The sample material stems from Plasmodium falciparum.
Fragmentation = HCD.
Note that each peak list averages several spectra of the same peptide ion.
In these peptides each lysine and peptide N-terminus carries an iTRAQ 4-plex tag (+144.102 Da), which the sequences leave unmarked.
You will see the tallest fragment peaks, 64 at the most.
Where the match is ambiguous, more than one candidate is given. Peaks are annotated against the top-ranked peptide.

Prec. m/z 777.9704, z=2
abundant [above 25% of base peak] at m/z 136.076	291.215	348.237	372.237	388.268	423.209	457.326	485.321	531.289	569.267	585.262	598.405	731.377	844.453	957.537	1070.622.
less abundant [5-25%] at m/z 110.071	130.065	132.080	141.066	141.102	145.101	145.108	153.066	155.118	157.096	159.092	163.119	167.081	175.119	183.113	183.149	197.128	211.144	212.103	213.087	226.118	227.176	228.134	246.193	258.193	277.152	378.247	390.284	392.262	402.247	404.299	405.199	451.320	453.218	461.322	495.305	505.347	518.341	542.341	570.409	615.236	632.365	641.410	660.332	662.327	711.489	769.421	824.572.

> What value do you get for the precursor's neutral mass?
1553.926 Da, where the mass equals 2 times (m/z − 1.00728).

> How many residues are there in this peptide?
It has 13 residues.

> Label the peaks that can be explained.
intact tag 145.108 | y1 175.119 | internal II 227.176 | internal NI 228.134 | b1 258.193 | b2 372.237 | a3 457.326 | b3 485.321 | y5 531.289 | a4 570.409 | b4 598.405 | y6 660.332 | b5 711.489 | b6 824.572 | y8 844.453 | y9 957.537 | y10 1070.622

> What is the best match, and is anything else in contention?
LNIIIIAEGAIDR, secure, 99%